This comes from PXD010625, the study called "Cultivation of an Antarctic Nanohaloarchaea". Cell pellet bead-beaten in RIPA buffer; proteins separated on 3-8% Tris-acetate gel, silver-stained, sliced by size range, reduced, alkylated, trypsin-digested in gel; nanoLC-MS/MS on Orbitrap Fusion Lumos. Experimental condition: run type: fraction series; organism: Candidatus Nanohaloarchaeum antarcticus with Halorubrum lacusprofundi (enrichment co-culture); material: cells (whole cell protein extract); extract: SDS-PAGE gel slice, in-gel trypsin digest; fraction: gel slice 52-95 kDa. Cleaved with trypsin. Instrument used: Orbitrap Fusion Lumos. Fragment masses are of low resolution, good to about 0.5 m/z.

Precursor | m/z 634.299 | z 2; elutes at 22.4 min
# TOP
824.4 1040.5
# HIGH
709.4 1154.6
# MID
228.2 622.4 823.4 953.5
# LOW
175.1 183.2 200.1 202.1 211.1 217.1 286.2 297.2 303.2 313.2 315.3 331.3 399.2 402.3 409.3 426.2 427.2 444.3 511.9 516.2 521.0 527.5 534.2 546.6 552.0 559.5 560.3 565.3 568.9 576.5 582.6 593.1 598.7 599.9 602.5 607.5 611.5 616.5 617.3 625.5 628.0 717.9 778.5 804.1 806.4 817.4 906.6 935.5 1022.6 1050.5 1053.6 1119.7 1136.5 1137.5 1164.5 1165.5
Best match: INSEN[+0.9840]SGYVQR (prob. 0.99)
Theoretical neutral mass: 1266.5840 Da; Intensity explained: 77%; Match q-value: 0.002; Neutral mass: 1266.583 Da
Fragment ions:
175.1 y1
303.2 y2
402.3 y3
565.3 y4
622.4 y5
709.4 y6
824.4 y7
953.5 y8
1040.5 y9
1154.6 y10
228.2 b2
315.3 b3
444.3 b4
286.2 y2-NH3
806.4 y7-H2O
935.5 y8-H2O
1022.6 y9-H2O
1136.5 y10-H2O
1137.5 y10-NH3
568.9 y10-H2O++
211.1 b2-NH3
297.2 b3-H2O
426.2 b4-H2O
200.1 a2
625.5 p-H2O++